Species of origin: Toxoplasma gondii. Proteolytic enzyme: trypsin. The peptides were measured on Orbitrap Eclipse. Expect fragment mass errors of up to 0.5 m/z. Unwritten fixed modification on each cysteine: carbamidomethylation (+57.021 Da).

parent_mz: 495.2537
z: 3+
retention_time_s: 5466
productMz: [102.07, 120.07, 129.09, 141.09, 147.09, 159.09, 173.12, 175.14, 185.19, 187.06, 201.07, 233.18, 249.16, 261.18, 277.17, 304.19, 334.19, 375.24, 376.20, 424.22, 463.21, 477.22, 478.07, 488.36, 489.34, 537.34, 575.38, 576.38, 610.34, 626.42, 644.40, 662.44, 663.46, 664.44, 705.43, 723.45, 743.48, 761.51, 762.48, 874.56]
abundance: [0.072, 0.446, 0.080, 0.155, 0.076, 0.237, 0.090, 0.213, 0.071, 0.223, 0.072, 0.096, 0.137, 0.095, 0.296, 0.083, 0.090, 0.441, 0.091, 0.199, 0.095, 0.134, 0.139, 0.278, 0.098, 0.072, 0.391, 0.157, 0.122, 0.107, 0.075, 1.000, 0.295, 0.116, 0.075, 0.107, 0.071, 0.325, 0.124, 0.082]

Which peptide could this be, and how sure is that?
GEFEFLVSSLAER (0.99)

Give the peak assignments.
imm. F 120.07
a2 159.09
y1 175.14
b2 187.06
y2 304.19
b3 334.19
y3 375.24
y3 13C 376.20
b4 463.21
y4 488.36
y4 13C 489.34
y5 575.38
y5 13C 576.38
b5 610.34
y6-H2O 644.40
y6 662.44
y6 13C 663.46
b6 723.45
y7-H2O 743.48
y7 761.51
y7 13C 762.48
y8 874.56

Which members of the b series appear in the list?
b2, b3, b4, b5 and b6.

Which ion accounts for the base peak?
Ion: y6. m/z: 662.44. Corresponds to the last 6 residues (SSLAER), charge 1+.